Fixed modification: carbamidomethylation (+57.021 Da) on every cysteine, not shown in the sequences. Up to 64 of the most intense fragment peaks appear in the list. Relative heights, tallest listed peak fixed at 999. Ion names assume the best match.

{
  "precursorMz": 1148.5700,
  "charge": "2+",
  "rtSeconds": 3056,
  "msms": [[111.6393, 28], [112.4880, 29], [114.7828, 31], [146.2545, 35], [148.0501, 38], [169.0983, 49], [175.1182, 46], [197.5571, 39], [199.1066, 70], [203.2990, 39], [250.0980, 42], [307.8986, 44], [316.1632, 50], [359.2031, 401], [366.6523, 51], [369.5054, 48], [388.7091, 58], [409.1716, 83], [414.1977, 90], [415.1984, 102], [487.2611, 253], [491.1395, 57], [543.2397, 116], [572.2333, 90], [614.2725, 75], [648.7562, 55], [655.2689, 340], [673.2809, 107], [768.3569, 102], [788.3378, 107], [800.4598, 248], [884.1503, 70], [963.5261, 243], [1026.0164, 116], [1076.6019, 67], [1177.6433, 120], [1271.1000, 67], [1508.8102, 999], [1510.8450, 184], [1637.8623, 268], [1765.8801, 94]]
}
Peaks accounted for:
175.1182: y1
359.2031: y3
487.2611: y4
800.4598: y7
963.5261: y8
1076.6019: y9
1177.6433: y10
1508.8102: y13
1637.8623: y14
1765.8801: y15
1026.0164: y18^2
788.3378: b8
169.0983: AP internal
199.1066: PT internal
414.1977: PTSQ internal
543.2397: PTSQE internal
Match: SSAPTSQEPAYTLYSLIQPSR
P(correct): 0.99
PTMs: none; Explained intensity: 64%; From protein: Natural killer cell receptor 2B4 (CD244, Q9BZW8)

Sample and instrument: The sample originates from Homo sapiens. Method used for fragmentation: HCD.